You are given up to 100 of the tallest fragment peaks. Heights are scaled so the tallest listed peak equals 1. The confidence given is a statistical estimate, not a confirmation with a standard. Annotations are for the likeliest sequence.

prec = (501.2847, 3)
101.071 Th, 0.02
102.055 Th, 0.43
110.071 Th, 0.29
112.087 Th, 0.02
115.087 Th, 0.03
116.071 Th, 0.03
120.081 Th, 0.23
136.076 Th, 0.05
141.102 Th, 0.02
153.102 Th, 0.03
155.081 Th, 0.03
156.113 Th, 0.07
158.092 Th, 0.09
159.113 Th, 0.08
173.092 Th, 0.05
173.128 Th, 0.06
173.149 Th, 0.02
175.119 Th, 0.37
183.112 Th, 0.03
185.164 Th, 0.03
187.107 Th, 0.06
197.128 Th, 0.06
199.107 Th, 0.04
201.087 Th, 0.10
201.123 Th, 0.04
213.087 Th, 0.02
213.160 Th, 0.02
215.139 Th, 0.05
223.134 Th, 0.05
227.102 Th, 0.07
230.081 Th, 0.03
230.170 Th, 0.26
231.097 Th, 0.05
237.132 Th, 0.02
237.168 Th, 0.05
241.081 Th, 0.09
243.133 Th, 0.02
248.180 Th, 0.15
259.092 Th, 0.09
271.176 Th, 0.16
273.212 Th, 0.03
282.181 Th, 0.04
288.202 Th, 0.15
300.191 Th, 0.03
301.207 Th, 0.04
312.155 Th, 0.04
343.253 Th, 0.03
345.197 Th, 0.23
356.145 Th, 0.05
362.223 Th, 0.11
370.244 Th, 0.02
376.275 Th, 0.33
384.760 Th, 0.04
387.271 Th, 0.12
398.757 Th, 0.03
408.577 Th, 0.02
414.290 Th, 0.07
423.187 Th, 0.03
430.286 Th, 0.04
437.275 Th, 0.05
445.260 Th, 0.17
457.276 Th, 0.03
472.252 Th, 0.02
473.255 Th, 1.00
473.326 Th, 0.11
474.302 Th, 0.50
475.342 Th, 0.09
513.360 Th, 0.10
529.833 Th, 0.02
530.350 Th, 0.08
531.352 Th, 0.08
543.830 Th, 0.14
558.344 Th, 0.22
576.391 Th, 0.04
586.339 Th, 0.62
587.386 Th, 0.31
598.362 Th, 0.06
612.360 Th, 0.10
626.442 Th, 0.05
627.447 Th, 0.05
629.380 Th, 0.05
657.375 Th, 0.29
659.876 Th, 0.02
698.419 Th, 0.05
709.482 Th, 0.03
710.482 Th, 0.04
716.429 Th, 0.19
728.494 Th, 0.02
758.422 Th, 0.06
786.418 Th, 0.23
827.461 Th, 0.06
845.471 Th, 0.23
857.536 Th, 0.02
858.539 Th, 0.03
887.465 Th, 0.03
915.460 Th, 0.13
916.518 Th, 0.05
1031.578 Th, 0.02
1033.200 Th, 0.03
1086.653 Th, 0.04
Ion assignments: y1 = 175.12 | y2 = 288.20 | y3 = 387.27 | y4 = 474.30 | y5 = 587.39 | y6 = 716.43 | y7 = 845.47 | b1 = 345.20 | b2 = 473.26 | b3 = 586.34 | b4 = 657.38 | b5 = 786.42 | b6 = 915.46 | y1-17 = 158.09 | y2-17 = 271.18 | y3-17 = 370.24 | y4-17 = 457.28 | y6-18 = 698.42 | y7-18 = 827.46 | a2 = 445.26 | a3 = 558.34 | a4 = 629.38 | a5 = 758.42 | a6 = 887.47 | int(SV-28) = 159.11 | int(AE-28) = 173.09 | int(LS-28) = 173.13 | int(LS-18) = 183.11 | int(VL-28) = 185.16 | int(SV) = 187.11 | int(AE) = 201.09 | int(LS) = 201.12 | int(VL) = 213.16 | int(EL-28) = 215.14 | int(EE-28) = 231.10 | int(EE-18) = 241.08 | int(EL) = 243.13 | int(EE) = 259.09 | int(LSV-18) = 282.18 | int(LSV) = 300.19 | imm(Q) = 101.07 | imm(E) = 102.06 | imm(R-17) = 112.09 | tag ion = 230.17
First choice: [TMT6plex]-DQLAEELSVLR
Probability: 99%
Competing matches: none close
Mass error: -1.9 ppm; Share of listed intensity explained: 67%; Neutral mass: 1500.832 Da; Order taken from the database: none

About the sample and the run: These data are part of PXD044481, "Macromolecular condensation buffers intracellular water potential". Material from Mus musculus was analysed. Sample details: material: primary lung fibroblasts; tmt channels: control, hypoosmotic, hyperosmotic, low temperature, high temperature (duplicates) mixed in one run. Digestion of the proteins employed trypsin. Measured on Q Exactive (HCD).